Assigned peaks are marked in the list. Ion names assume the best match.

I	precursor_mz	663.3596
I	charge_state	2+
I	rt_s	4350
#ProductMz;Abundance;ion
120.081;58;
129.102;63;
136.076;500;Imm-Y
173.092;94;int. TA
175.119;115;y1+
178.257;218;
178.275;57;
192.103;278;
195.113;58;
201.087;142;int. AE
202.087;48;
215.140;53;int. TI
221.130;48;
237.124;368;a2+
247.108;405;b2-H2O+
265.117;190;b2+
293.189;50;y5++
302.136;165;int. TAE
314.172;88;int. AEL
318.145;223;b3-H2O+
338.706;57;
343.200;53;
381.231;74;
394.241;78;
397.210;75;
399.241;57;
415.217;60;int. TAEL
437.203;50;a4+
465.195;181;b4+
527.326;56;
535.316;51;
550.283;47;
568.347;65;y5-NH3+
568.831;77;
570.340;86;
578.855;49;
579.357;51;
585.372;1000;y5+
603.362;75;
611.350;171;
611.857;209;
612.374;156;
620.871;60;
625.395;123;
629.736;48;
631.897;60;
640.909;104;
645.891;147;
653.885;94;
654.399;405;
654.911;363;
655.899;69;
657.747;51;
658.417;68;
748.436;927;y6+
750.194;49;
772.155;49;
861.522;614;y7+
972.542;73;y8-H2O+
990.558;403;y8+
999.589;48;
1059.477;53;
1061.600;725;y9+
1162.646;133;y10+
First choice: YTAELYPTIVR
Posterior probability: 0.99
Also possible: -
Formula: C62H96N14O18 | Calculated monoisotopic mass: 1324.7027 Da | Precursor mass error: +1.5 ppm | Matched intensity: 62% | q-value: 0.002 | Organism: Homo sapiens | Stretches of unproven order: P7-V10

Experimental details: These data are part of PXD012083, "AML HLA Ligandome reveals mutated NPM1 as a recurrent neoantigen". Organism: Homo sapiens. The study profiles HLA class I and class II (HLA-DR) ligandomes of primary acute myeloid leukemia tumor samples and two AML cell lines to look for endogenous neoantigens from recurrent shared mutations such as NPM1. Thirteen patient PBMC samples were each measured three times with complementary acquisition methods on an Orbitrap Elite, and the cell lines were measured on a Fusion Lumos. The sample: clinical group: acute myeloid leukemia; extract: HLA-bound peptides (immunoprecipitation). Note that the peptides were measured with no protease digestion. Fragmentation type: HCD.